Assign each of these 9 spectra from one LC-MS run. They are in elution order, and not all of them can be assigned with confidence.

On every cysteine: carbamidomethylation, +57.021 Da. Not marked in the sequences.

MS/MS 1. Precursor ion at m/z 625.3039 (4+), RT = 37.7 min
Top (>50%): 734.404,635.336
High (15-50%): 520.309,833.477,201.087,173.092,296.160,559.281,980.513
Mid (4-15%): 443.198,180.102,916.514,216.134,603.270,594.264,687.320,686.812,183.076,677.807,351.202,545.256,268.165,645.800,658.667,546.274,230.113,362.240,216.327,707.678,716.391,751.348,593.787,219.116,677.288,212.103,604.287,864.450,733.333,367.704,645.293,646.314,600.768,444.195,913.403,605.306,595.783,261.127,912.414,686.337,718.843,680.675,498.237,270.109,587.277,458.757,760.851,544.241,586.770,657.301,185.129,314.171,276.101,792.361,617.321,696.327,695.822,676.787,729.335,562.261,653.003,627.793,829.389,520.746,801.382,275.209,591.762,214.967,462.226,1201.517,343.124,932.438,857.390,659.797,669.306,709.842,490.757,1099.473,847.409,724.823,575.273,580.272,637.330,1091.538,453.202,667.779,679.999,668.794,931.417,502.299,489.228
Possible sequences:
* EALMTTVHAM[+31.9898]TATQM[+15.9949]VVDGTSKK (toss-up)
* EALM[+31.9898]TTVHAMTATQM[+15.9949]VVDGTSKK (long shot)
Same sequence; the site is what is uncertain.
Peak assignments, assuming the first: a2 = 173.092; b2-H2O = 183.076; internal-AL = 185.129; b2 = 201.087; internal-TQ-H2O = 212.103; internal-SK = 216.134; internal-TQ = 230.113; y2 = 275.209; internal-QM[+15.9949] = 276.101; b3-H2O = 296.160; b3 = 314.171; y3 = 362.240; y7²⁺ = 367.704; y9-CH4SO²⁺ = 458.757; y9²⁺ = 490.757; y5-H2O = 502.299; y5 = 520.309; y10-NH3²⁺ = 546.274; b11-H2O²⁺ = 600.768; y11²⁺ = 605.306; y6-H2O = 617.321; y6 = 635.336; b12²⁺ = 645.293; b12²⁺ iso1 = 645.800; b13-H2O²⁺ = 686.812; b13²⁺ = 695.822; b13²⁺ iso1 = 696.327; y7-H2O = 716.391; y7 = 734.404; y8 = 833.477; y9-CH4SO = 916.514; b17²⁺ = 932.438; y9 = 980.513; y10-NH3 = 1091.538

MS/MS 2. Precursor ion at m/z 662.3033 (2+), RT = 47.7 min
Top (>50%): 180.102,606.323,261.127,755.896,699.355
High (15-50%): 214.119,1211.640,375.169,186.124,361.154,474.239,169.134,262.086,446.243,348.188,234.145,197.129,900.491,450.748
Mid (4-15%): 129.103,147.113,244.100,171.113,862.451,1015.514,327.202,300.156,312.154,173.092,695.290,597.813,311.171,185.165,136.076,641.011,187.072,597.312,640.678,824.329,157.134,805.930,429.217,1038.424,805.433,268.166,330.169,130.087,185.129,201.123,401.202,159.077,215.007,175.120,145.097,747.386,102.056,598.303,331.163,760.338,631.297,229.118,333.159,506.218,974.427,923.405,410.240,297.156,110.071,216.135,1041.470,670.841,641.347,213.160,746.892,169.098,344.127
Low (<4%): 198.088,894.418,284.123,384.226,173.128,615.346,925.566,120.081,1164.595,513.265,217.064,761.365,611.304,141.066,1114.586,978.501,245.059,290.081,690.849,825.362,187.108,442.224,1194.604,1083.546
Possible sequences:
* ATLDVEGNWM[+31.9898]R (long shot)
* ATLDVEGNW[+31.9898]MR (long shot)
Same sequence; the site is what is uncertain.
Peak assignments, assuming the first: imm(E) = 102.056; a2 = 145.097; b2 = 173.092; y1 = 175.120; b3-H2O = 268.166; b4 = 401.202; y3-H2O = 506.218; b6-H2O = 611.304; y5 = 695.290; y6 = 824.329; y7 = 923.405; y8 = 1038.424

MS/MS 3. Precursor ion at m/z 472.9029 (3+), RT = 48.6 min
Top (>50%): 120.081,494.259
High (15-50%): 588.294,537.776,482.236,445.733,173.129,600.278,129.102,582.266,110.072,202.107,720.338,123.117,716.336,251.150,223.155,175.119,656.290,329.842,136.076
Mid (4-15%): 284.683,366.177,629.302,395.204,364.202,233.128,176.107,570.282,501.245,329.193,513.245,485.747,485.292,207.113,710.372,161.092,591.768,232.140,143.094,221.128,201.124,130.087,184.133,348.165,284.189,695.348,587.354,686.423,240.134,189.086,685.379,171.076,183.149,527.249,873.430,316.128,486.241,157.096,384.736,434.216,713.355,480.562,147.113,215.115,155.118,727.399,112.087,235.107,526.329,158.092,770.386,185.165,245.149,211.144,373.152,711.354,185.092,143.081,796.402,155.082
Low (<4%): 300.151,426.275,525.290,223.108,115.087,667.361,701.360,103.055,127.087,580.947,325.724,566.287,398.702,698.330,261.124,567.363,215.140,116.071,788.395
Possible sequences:
* KGPW[+31.9898]SLSFSYGR (very likely)
Formula: C65H93N17O19
Source protein: Fructose-bisphosphate aldolase (FBA1, D7FNZ9)
Peak assignments: imm(R-NH3) = 112.087; imm(F) = 120.081; imm(Y) = 136.076; y1-NH3 = 158.092; y1 = 175.119; y2-NH3 = 215.115; y2 = 232.140; internal-GPW[+31.9898] = 373.152; y3 = 395.204; y4 = 482.236; b4 = 501.245; y5 = 629.302; y6-H2O = 698.330; b6 = 701.360; y6 = 716.336; b7-H2O = 770.386; b7 = 788.395

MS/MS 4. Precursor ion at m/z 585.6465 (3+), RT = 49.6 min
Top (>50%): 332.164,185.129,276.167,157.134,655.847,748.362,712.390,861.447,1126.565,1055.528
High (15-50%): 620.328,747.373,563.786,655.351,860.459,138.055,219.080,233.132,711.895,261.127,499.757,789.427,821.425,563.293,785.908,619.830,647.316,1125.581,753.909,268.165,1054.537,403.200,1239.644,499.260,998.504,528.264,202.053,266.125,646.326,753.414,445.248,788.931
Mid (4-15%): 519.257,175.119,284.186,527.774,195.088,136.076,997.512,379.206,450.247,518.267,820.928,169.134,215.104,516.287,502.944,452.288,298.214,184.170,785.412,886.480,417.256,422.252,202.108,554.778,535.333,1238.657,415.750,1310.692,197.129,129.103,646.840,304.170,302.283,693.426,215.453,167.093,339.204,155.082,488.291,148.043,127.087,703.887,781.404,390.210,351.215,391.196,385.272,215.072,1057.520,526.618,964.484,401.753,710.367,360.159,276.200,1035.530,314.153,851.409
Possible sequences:
* IAM[+15.9949]LAIAGHLTQQN[+0.9840]TR (likely)
* IAM[+15.9949]LAIAGHLTQ[+0.9840]QNTR (long shot)
* IAM[+15.9949]LAIAGHLTQQ[+0.9840]NTR (long shot)
Same sequence; the site is what is uncertain.
Peak assignments, assuming the first: a2 = 157.134; internal-GH-CO = 167.093; y1 = 175.119; b2 = 185.129; internal-GH = 195.088; internal-AM[+15.9949] = 219.080; internal-M[+15.9949]L-CO = 233.132; internal-M[+15.9949]L = 261.127; internal-AGH = 266.125; b3-CH4SO = 268.165; y2 = 276.167; internal-LAI = 298.214; a3 = 304.170; b3-H2O = 314.153; b3 = 332.164; y3 = 391.196; internal-AM[+15.9949]LA = 403.200; a4 = 417.256; b4 = 445.248; b5-CH4SO = 452.288; a5 = 488.291; y8²⁺ = 499.757; b5 = 516.287; y4 = 519.257; y9²⁺ = 528.264; y10-H2O²⁺ = 554.778; y10²⁺ = 563.786; y11²⁺ = 620.328; y12-H2O²⁺ = 646.840; y5 = 647.316; y12²⁺ = 655.847; y13²⁺ = 712.390; y6 = 748.362; y14-CH4SO²⁺ = 753.909; y14²⁺ = 785.908; y15-CH4SO²⁺ = 789.427; y15²⁺ = 821.425; y7 = 861.447; y8 = 998.504; y9 = 1055.528; y10 = 1126.565; y11 = 1239.644; y12 = 1310.692

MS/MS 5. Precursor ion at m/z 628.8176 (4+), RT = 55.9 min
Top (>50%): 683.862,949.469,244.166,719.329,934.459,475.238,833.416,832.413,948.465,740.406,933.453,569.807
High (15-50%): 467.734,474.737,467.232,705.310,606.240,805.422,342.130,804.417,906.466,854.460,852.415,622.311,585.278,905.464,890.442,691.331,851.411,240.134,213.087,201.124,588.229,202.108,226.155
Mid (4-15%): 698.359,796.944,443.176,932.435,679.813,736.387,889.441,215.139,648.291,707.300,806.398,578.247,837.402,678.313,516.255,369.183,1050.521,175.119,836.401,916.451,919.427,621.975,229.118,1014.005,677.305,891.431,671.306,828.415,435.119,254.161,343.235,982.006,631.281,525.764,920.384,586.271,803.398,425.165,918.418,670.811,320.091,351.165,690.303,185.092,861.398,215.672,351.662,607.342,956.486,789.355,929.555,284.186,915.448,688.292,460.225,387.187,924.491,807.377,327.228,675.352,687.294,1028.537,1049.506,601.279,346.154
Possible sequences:
* GTVEVDGM[+15.9949]DLILDGQRVPTSHTR (near certain)
Formula: C104H174N32O38S
Source protein: Glyceraldehyde-3-phosphate dehydrogenase (GAP, D7FSU9)
Peak assignments: y1 = 175.119; b3-H2O = 240.134; b4-H2O = 369.183; b4 = 387.187; y10²⁺ = 569.807; b6 = 601.279; y12-NH3²⁺ = 675.352; y12²⁺ = 683.862; y6 = 698.359; y13²⁺ = 740.406; y14²⁺ = 796.944; y15²⁺ = 854.460; b18²⁺ = 956.486; y18-CH4SO²⁺ = 982.006; y18²⁺ = 1014.005; b20²⁺ = 1050.521

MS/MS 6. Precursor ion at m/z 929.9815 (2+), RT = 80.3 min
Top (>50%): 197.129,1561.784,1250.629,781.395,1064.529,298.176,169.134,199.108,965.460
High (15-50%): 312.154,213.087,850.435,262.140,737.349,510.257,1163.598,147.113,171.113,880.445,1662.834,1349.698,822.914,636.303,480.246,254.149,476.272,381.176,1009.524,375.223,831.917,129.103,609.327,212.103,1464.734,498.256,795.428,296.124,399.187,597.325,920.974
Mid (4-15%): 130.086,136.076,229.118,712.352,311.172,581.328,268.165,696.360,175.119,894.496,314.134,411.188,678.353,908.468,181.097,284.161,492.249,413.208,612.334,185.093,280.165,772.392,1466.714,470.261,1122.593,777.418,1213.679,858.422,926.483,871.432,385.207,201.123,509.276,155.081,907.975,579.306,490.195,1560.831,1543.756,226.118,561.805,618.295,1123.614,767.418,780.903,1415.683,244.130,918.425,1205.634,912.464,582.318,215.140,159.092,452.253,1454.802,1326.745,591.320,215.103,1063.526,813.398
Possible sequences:
* VPTPN[+0.9840]VSVVDLTCTLDK (near certain)
Formula: C80H135N19O29S
Source protein: Glyceraldehyde-3-phosphate dehydrogenase (GAP, D7FSU9)
Peak assignments: y1-H2O = 129.103; y1-NH3 = 130.086; y1 = 147.113; a2 = 169.134; internal-PT-CO = 171.113; internal-PT-H2O = 181.097; internal-PN[+0.9840]-CO = 185.093; b2 = 197.129; internal-PT = 199.108; internal-DL-CO = 201.123; internal-PN[+0.9840] = 213.087; internal-N[+0.9840]V = 215.103; internal-LT = 215.140; internal-DL = 229.118; y2-H2O = 244.130; y2 = 262.140; b3-H2O = 280.165; internal-TPN[+0.9840]-H2O = 296.124; b3 = 298.176; internal-PN[+0.9840]V = 312.154; internal-TPN[+0.9840] = 314.134; y3 = 375.223; internal-PN[+0.9840]VS = 399.187; internal-PTPN[+0.9840] = 411.188; y4 = 476.272; internal-DLTC = 490.195; b5-H2O = 492.249; internal-PN[+0.9840]VSV = 498.256; b5 = 510.257; a6 = 581.328; b6-H2O = 591.320; internal-PN[+0.9840]VSVV = 597.325; b6 = 609.327; y5-H2O = 618.295; y5 = 636.303; b7-H2O = 678.353; b7 = 696.360; y6 = 737.349; y14-H2O²⁺ = 772.392; b8-H2O = 777.418; y14²⁺ = 781.395; b8 = 795.428; y15-H2O²⁺ = 822.914; y15²⁺ = 831.917; y7 = 850.435; y16-H2O²⁺ = 871.432; y16²⁺ = 880.445; b9 = 894.496; precursor-H2O²⁺ = 920.974; y8 = 965.460; b10 = 1009.524; y9 = 1064.529; b11 = 1122.593; y10 = 1163.598; b12-H2O = 1205.634; y11 = 1250.629; y12 = 1349.698; y13 = 1464.734; b14-H2O = 1466.714; y14-H2O = 1543.756; y14 = 1561.784; y15 = 1662.834

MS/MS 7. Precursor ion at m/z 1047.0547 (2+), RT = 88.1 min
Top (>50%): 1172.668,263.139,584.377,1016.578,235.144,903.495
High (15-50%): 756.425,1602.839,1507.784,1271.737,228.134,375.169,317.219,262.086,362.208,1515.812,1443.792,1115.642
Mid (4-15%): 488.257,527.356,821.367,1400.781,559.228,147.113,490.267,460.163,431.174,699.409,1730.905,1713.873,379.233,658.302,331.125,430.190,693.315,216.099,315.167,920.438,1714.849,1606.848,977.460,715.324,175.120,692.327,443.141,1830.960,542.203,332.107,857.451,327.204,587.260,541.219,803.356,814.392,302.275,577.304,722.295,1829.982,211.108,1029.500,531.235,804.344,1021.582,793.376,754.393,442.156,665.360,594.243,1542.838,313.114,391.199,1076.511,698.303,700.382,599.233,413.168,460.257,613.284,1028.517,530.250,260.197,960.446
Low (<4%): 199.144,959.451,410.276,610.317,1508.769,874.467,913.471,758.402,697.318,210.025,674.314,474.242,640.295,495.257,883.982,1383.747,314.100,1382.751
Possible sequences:
* YVVQSDEVGVLFGDGPIGIK isolated at M+1 (near certain)
Formula: C96H150N22O30
Source protein: peptidylprolyl isomerase (Esi_0076_0106, D8LST8)
Peak assignments: y1 = 147.113; internal-VV = 199.144; internal-QS = 216.099; internal-VQ = 228.134; a2 = 235.144; y2 = 260.197; b2 = 263.139; internal-QSD-H2O = 313.114; internal-SDE-H2O = 314.100; internal-VQS = 315.167; y3 = 317.219; internal-VVQ = 327.204; internal-QSD = 331.125; internal-SDE = 332.107; b3 = 362.208; b4 = 490.267; y5 = 527.356; b5 = 577.304; y6 = 584.377; b6-H2O = 674.314; b6 = 692.327; y7 = 699.409; y8 = 756.425; y15²⁺ = 758.402; a7 = 793.376; b7-H2O = 803.356; b7-NH3 = 804.344; b7 = 821.367; y9 = 903.495; b8 = 920.438; b9-H2O = 959.451; b9-H2O iso1 = 960.446; b9 = 977.460; y10 = 1016.578; y11 = 1115.642; y12 = 1172.668; y13 = 1271.737; y14-NH3 = 1383.747; y14 = 1400.781; y15 = 1515.812; y16 = 1602.839; y17-NH3 = 1713.873; y17 = 1730.905; y18 = 1829.982

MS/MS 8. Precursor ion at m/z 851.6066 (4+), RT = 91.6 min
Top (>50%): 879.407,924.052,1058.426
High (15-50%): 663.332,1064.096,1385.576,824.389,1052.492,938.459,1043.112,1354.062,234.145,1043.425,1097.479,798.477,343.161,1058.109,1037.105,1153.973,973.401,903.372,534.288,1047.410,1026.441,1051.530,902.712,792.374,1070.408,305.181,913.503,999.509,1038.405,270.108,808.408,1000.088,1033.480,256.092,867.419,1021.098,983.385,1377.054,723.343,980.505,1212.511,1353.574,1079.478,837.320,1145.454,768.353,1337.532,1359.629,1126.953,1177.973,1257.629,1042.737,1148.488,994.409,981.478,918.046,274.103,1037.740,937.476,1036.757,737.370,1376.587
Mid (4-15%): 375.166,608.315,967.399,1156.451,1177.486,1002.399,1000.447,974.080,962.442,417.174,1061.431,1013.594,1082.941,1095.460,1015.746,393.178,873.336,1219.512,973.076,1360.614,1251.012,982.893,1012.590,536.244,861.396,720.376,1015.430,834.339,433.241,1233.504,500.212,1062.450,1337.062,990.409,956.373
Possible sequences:
* NVEGSFPGDFTLGGNPFGSSWDAM[+15.9949]SEETQASK with a calcium ion in place of two protons (+37.947 Da) (unlocalised) (very likely)
Peak assignments: y2 = 234.145; internal-EGS-H2O = 256.092; internal-PGD = 270.108; internal-EGS = 274.103; y3 = 305.181; b3 = 343.161; internal-FPGD = 417.174; y4 = 433.241; y5 = 534.288; y6 = 663.332; y7 = 792.374; y8-H2O = 861.396; y8 = 879.407; y17²⁺ = 956.373; y9-CH4SO = 962.442; y9 = 1026.441; y10-CH4SO = 1033.480; y20²⁺ = 1070.408; y10-H2O = 1079.478; y10 = 1097.479; y21²⁺ = 1126.953; y22²⁺ = 1177.486; y23²⁺ = 1251.012; y26-CH4SO²⁺ = 1353.574; b14-H2O = 1360.614; y26-NH3²⁺ = 1377.054; y26²⁺ = 1385.576

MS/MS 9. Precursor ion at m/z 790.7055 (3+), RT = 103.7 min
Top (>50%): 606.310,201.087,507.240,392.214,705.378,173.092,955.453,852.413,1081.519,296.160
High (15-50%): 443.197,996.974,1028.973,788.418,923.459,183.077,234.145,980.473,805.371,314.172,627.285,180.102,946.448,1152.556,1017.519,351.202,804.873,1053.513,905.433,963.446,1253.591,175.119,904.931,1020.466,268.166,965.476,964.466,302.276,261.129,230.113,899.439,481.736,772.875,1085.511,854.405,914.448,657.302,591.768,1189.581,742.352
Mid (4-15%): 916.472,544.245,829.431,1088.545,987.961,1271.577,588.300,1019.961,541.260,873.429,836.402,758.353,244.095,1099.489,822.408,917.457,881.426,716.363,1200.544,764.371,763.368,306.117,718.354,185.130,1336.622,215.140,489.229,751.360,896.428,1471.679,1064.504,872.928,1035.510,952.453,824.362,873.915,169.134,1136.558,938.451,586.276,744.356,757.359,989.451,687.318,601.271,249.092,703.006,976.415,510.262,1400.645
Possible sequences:
* EALM[+15.9949]TTVHAM[+31.9898]TATQMVVDGTSK (likely)
* EALMTTVHAM[+31.9898]TATQM[+15.9949]VVDGTSK (long shot)
* EALM[+15.9949]TTVHAMTATQM[+31.9898]VVDGTSK (long shot)
Same sequence; the site is what is uncertain.
Source protein: Glyceraldehyde-3-phosphate dehydrogenase (GAP, D7FSU9)
Peak assignments, assuming the first: a2 = 173.092; b2-H2O = 183.077; internal-AL = 185.130; b2 = 201.087; internal-TQ = 230.113; y2 = 234.145; internal-M[+15.9949]T = 249.092; internal-LM[+15.9949] = 261.129; b3-H2O = 296.160; b3 = 314.172; y4 = 392.214; b4-H2O = 443.197; y5-H2O = 489.229; y5 = 507.240; b5-H2O = 544.245; y6-H2O = 588.300; y6 = 606.310; y7 = 705.378; b7-H2O = 744.356; y15²⁺ = 804.873; y15²⁺ iso1 = 805.371; b15-H2O²⁺ = 824.362; y16²⁺ = 854.405; b8-H2O = 881.426; y17²⁺ = 904.931; y17²⁺ iso1 = 905.433; b9-H2O = 952.453; y18²⁺ = 955.453; y19-CH4SO²⁺ = 996.974; y19-H2O²⁺ = 1019.961; y19-NH3²⁺ = 1020.466; y19²⁺ = 1028.973; y20-CH4SO²⁺ = 1053.513; y20²⁺ = 1085.511; y11 = 1136.558; y13 = 1400.645; y14 = 1471.679

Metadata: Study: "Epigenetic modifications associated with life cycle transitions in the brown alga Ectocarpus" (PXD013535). Sample source (organism): Ectocarpus siliculosus. Sample conditions: strain: Ec32; material: histones from isolated nuclei; extract: acid-extracted histones, SDS-PAGE gel band, protease digest. Proteolytic enzyme: trypsin. Data were collected with HCD fragmentation on Q Exactive HF-X.